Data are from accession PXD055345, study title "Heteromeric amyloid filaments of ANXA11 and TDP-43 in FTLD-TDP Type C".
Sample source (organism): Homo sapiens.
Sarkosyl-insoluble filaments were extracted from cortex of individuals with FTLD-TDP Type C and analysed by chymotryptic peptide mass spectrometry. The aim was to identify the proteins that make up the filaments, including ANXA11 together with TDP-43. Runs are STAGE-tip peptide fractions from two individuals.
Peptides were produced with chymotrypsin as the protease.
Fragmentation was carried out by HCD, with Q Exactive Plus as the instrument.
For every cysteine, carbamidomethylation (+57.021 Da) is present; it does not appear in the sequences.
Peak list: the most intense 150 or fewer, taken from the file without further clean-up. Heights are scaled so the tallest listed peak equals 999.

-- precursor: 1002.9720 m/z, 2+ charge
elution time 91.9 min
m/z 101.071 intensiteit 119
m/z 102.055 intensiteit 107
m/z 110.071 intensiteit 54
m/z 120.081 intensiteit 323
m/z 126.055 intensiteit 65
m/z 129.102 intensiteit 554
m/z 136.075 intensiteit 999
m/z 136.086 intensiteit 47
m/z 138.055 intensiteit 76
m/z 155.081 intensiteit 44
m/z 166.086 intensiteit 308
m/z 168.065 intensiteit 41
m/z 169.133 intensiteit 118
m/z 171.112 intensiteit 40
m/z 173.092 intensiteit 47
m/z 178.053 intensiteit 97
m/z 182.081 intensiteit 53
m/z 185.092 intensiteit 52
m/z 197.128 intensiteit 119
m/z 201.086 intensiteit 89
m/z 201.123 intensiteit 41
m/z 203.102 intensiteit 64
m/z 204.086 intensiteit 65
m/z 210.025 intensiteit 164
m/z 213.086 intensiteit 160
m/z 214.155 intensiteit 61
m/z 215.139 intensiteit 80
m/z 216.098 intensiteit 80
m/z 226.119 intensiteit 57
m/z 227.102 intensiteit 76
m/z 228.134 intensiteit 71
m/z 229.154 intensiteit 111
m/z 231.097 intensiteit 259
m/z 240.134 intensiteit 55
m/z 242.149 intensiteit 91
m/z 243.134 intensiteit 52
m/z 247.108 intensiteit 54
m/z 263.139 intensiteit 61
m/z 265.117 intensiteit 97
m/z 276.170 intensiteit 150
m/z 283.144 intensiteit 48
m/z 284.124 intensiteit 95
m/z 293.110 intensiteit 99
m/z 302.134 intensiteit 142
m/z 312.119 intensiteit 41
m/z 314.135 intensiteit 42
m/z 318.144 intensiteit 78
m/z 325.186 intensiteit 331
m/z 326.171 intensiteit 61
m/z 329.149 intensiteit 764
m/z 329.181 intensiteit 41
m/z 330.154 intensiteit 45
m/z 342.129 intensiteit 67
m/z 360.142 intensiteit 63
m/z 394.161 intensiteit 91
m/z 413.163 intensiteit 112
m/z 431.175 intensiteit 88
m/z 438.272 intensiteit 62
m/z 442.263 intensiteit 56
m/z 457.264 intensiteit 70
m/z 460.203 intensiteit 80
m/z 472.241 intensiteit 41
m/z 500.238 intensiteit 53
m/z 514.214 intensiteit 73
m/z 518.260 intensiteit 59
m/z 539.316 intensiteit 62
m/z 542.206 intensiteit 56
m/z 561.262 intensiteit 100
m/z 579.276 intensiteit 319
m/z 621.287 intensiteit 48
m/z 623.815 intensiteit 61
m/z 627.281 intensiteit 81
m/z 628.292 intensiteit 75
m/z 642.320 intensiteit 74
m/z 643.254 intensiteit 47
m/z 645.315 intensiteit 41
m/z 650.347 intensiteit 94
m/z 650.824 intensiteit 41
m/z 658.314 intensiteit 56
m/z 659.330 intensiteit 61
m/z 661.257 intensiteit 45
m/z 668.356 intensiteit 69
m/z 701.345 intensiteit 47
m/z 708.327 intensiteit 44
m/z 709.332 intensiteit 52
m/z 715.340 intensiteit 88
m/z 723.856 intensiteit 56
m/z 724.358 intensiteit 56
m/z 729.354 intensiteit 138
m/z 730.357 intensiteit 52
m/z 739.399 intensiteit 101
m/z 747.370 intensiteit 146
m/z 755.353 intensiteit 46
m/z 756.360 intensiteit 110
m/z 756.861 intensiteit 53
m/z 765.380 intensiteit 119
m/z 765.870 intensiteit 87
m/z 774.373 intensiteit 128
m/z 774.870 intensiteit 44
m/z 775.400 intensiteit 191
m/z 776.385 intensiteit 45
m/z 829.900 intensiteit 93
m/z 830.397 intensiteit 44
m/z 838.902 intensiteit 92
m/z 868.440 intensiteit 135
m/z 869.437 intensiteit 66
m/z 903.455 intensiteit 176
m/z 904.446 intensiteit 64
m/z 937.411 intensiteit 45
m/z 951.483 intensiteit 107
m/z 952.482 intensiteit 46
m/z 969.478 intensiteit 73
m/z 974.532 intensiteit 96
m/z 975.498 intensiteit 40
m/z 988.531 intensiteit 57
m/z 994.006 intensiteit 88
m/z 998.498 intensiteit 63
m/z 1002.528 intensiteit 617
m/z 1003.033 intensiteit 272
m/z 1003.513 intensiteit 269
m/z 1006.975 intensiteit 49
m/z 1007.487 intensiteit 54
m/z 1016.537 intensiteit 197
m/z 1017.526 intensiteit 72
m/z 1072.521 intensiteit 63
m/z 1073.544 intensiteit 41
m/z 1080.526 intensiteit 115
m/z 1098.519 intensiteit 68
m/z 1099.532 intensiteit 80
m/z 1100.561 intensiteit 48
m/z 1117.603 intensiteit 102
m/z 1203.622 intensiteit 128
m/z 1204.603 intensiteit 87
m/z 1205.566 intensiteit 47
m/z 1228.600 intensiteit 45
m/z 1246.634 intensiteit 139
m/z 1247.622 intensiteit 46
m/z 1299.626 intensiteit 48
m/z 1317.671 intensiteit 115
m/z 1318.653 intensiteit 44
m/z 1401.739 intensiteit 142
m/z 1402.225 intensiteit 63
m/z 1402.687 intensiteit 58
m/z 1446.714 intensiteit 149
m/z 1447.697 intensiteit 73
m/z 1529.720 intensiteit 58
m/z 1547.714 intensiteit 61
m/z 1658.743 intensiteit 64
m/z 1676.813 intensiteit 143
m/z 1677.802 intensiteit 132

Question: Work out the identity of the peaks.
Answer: 101.07 imm Q; 102.06 imm E; 120.08 imm F; 136.08 imm Y; 166.09 y1; 169.13 internal PV-CO; 173.09 internal EA-CO; 197.13 internal PV; 201.09 internal EA; 203.10 internal TE-CO; 213.09 internal TE-H2O; 214.16 internal QL-CO; 215.14 internal LT; 227.10 internal EP; 228.13 internal VQ; 231.10 internal TE; 242.15 internal QL; 265.12 internal EY-CO; 276.17 b2; 284.12 internal TEA-H2O; 293.11 internal EY; 302.13 internal TEA; 314.14 internal SEP; 325.19 internal PVQ; 326.17 internal EPV; 329.15 y2; 330.15 y2 iso1; 342.13 internal ETE-H2O; 360.14 internal ETE; 394.16 internal TEY; 431.18 internal TEAE; 438.27 internal PVQL; 442.26 internal VQLT; 472.24 internal QLTE; 539.32 internal PVQLT; 561.26 b5-H2O; 579.28 b5; 623.82 b11^2; 650.82 b12-NH3^2; 658.31 b6-H2O; 659.33 b12^2; 668.36 internal PVQLTE; 715.34 b13-NH3^2; 723.86 b13^2; 724.36 b13^2 iso1; 765.38 b14-H2O^2; 765.87 b14-NH3^2; 774.37 b14^2; 774.87 b14^2 iso1; 775.40 b7; 829.90 b15-H2O^2; 830.40 b15-H2O^2 iso1; 838.90 b15^2; 903.46 b8; 1016.54 b9; 1100.56 b10-NH3; 1117.60 b10; 1228.60 b11-H2O; 1246.63 b11; 1317.67 b12; 1446.71 b13; 1529.72 b14-H2O; 1676.81 b15

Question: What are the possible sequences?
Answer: FKSSEPVQLTEAETEYF (almost certain, 99%)

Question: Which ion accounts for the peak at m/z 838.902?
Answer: The ion at m/z 838.902 is b15^2, corresponding to the first 15 residues (FKSSEPVQLTEAETE), charge 2+.

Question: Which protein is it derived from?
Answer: Coatomer subunit gamma-2 (COPG2, Q9UBF2), residues 628 to 644.

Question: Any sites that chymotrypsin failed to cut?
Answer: 3, on the C-terminal side of F1, L9 and Y16.